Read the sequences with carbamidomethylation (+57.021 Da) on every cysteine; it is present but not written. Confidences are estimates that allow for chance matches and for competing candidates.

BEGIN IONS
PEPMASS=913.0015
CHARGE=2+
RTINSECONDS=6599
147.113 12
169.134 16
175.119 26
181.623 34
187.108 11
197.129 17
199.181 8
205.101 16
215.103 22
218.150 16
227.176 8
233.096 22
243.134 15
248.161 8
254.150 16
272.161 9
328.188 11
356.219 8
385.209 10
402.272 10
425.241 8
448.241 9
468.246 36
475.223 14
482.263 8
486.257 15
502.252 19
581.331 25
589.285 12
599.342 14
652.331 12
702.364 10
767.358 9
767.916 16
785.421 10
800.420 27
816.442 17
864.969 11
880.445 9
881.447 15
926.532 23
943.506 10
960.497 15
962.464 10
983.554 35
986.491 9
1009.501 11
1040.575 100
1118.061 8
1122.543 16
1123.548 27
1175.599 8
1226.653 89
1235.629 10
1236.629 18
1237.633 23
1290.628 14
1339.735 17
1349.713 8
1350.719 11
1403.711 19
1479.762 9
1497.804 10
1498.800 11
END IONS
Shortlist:
- DVLGTLWGGPANLEAIAK (confidence 99%)
Mods: none
Molecular formula: C83H133N21O25
Calculated mass: 1823.9781 Da
Precursor mass error: +5.6 ppm
Intensity explained: 48%
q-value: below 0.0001
Neutral mass: 1823.988 Da
Stretches of unproven order: D1-V2, P10-E14, A15-I16
Peak identities: y(1)+ at 147.113 | y(2)+ at 218.150 | y(4)+ at 402.272 | y(9)+ at 926.532 | y(10)+ at 983.554 | y(11)+ at 1040.575 | y(12)+ at 1226.653 | y(13)+ at 1339.735 | y(15)+ at 1497.804 | b(2)+ at 215.103 | b(3)+ at 328.188 | b(4)+ at 385.209 | b(5)+ at 486.257 | b(6)+ at 599.342 | b(7)+ at 785.421 | b(5)-H2O+ at 468.246 | b(6)-H2O+ at 581.331 | b(9)-H2O+ at 881.447 | a(2)+ at 187.108 | internal LE at 243.134 | internal LGT-H2O at 254.150 | internal LGT at 272.161 | y(15)+ M+1 at 1498.800
Probable second peptide in the scan: TMLELLNQLDGFEATK, charge 2, m/z 911.97; its peaks: b(2)+ at 233.096 | y(2)+ at 248.161 | y(4)+ at 448.241 | b(4)+ at 475.223 | y(6)+ at 652.331 | y(7)+ at 767.358 | y(8)+ at 880.445 | y(10)+ at 1122.543 | y(11)+ at 1235.629

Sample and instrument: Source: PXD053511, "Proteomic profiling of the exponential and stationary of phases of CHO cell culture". The sample derives from Cricetulus griseus. Sample details: strain: CHO-K1GS (non-antibody producing); material: cell pellet; medium: CD FortiCHO with 4 mM L-glutamine; treatment: cycloheximide before harvest; dose: 100 µg/ml for 5 min; time: 96 h (exponential phase). The protein sample was treated with trypsin for digestion. Mass spectrometer: Orbitrap Eclipse. Fragmentation method: HCD.